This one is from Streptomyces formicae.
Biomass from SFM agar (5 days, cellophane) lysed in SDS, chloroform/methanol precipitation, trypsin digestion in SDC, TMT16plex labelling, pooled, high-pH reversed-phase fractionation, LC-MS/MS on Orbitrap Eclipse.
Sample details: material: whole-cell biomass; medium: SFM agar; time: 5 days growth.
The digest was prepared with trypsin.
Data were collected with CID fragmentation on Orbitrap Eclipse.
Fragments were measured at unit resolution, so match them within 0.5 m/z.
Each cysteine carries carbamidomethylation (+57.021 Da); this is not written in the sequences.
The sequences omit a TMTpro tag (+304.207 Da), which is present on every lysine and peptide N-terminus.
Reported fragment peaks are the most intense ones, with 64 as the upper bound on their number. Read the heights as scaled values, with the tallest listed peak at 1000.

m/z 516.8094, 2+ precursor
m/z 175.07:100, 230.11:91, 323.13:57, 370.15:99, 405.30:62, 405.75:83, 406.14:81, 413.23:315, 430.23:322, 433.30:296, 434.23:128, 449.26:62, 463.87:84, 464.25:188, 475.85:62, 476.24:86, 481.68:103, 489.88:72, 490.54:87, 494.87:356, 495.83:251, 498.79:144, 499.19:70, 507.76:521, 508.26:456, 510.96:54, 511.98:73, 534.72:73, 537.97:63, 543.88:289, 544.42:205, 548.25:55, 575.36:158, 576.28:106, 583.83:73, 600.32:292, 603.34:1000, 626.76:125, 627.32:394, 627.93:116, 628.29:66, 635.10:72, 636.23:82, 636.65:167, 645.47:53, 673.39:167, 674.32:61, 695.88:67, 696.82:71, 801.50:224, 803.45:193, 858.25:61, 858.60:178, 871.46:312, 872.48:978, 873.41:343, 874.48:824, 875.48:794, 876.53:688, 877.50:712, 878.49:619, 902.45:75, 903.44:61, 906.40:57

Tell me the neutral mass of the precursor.
1031.604 Da. Working: subtract the proton mass 1.00728 from the m/z, then multiply by 2.

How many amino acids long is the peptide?
Peptide length = 7 residues.

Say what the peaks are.
* 175.07 = y1+
* 430.23 = y4+
* 600.32 = y6+
* 433.30 = b1+
* 603.34 = b3+
* 801.50 = b5+
* 858.60 = b6+
* 405.30 = a1+
* 575.36 = a3+
* 507.76 = p-H2O++

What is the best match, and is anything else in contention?
QGLPTGR
P(correct): 0.95

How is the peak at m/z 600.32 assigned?
At m/z 600.32: y6+, corresponding to the last 6 residues (GLPTGR), charge 1+.

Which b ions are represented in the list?
b1, b3, b5 and b6.